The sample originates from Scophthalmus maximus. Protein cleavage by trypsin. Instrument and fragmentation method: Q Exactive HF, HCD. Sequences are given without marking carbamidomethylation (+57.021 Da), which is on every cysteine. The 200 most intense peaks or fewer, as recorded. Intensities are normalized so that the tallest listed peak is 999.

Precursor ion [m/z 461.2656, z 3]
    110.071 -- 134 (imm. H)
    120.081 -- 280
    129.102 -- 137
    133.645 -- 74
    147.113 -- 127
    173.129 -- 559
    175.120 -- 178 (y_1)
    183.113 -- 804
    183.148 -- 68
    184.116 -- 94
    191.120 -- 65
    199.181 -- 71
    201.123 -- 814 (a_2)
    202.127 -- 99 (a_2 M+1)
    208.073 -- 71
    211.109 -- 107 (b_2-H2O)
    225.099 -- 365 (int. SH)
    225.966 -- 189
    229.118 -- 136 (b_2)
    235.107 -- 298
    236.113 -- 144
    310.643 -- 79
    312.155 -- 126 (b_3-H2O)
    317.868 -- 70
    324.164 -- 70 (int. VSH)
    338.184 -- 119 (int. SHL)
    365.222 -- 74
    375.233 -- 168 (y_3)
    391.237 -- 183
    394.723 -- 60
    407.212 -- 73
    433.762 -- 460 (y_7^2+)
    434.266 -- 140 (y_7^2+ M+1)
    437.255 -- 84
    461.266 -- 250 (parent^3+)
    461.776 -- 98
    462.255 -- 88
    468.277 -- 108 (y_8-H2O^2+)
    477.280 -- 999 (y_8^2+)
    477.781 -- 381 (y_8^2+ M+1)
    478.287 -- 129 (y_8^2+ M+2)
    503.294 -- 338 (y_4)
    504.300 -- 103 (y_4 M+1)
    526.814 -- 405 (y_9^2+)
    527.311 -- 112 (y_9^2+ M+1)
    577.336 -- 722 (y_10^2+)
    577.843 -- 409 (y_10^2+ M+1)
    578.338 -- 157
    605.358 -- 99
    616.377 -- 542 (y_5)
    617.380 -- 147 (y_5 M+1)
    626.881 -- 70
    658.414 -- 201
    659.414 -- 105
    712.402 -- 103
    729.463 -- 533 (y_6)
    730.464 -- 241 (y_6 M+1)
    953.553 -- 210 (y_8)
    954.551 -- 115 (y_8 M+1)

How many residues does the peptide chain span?
The peptide is 12 residues long.

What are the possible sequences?
1) EVTVSHLLQSLR	0.99